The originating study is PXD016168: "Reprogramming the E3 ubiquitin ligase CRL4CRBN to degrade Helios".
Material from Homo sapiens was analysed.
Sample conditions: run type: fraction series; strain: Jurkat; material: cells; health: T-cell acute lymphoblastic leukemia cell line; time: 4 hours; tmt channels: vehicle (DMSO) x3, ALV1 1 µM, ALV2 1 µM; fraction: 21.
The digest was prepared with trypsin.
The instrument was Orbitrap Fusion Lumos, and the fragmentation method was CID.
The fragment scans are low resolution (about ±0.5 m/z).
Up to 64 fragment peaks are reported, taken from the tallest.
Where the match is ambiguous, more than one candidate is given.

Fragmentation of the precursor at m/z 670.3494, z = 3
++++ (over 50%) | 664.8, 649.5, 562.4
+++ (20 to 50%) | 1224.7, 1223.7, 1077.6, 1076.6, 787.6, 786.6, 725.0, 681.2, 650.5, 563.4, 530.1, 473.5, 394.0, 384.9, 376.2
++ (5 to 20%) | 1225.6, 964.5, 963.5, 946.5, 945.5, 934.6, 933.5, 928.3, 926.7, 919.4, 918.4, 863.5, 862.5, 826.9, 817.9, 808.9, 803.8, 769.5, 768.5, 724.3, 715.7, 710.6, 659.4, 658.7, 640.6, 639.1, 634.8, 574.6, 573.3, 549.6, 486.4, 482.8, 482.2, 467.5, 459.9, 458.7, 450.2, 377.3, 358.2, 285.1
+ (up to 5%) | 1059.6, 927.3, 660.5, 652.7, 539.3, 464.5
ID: (tmt)-QQSC(cam)ETLFHSWK(tmt)
Probability correct: 0.99
Formula: C84[13C]8H139N21[15N]2O25S
Cleavages seen: 11 of 11
Protein: Midasin (MDN1, Q9NU22)
Position in protein: 4406-4417
Measured neutral mass: 2008.026 Da
Marked peaks: b1 = 358.2, y1 = 376.2, y1 isotope = 377.3, y4 2+ = 394.0, y5 2+ = 467.5, b6-H2O 2+ = 473.5, b2 = 486.4, y2 = 562.4, y2 isotope = 563.4, b3 = 573.3, y7 2+ = 574.6, y8 2+ = 639.1, y3 = 649.5, y3 isotope = 650.5, precursor-H2O 3+ = 664.8, b9 2+ = 681.2, b10 2+ = 724.3, y4-H2O = 768.5, y4 = 786.6, b5 = 862.5, b5 isotope = 863.5, y5 = 933.5, b6-H2O = 945.5, b6-H2O isotope = 946.5, b6 = 963.5, b6 isotope = 964.5, b7-NH3 = 1059.6, b7 = 1076.6, b8 = 1223.7